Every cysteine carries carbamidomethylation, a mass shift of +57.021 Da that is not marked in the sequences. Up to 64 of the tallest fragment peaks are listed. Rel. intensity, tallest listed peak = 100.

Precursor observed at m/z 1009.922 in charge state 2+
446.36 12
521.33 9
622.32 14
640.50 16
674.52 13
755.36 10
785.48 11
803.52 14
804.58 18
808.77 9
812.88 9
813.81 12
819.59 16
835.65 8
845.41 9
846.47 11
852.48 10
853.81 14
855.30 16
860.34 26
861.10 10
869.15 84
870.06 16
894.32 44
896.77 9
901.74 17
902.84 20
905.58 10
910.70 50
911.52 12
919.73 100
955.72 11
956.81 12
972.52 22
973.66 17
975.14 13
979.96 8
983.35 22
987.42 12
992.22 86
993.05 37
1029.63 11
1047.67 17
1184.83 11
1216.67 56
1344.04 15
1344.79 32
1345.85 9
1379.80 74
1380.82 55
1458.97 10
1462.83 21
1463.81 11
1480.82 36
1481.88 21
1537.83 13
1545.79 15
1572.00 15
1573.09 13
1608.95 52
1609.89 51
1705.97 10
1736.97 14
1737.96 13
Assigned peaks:
| m/z | ion |
|---|---|
| 919.73 | b16++ |
| 869.15 | b15++ |
| 1379.80 | b11+ |
| 1216.67 | b10+ |
| 1380.82 | b11+ isotope |
| 1608.95 | b14+ |
| 1609.89 | b14+ isotope |
| 1480.82 | b12+ |
| 1344.79 | y11+ |
| 972.52 | b8+ |
| 1462.83 | b12-H2O+ |
| 1481.88 | b12+ isotope |
| 973.66 | b8+ isotope |
| 1047.67 | y9+ |
| 640.50 | y6+ |
| 1545.79 | y13+ |
| 853.81 | y14++ |
| 1736.97 | b15+ |
| 803.52 | y7+ |
| 1537.83 | b13+ |
| 1737.96 | b15+ isotope |
| 446.36 | a4+ |
| 1029.63 | y9-H2O+ |
| 1184.83 | y10+ |
| 785.48 | y7-H2O+ |
| 1705.97 | y14+ |
| 521.33 | y5-H2O+ |
| 1345.85 | y11+ isotope |
| 835.65 | b7+ |
Ranked matches: {"VDVCSNCHPFYTGAQTY": "99%"}
Modifications: only the fixed ones
Cleavages seen: 12 of 16
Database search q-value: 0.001
Protein: 50S ribosomal protein L31 (rpmE, A0AAE2EJ16)
Observed mass: 2017.829 Da
Termini: one end was not made by the enzyme
Order not fixed by the main ion series: V1-V3, S5-N6, P9-F10

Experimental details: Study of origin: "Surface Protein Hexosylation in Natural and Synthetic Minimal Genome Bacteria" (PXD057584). Species listed for the study: Mycoplasmoides genitalium G37 and Mycoplasma mycoides subsp. capri str. GM12. Recorded for this sample: strain: JCVI-Syn3A; material: membrane-enriched cell fraction; genotype: synthetic minimal genome; medium: SP4 medium with 3 mg/mL maltose; time: stationary phase; extract: trypsin/Lys-C digest, C18 cleanup. Proteins were digested with trypsin. Mass spectrometer: LTQ Orbitrap Velos Pro. Fragment tolerance: 0.5 m/z.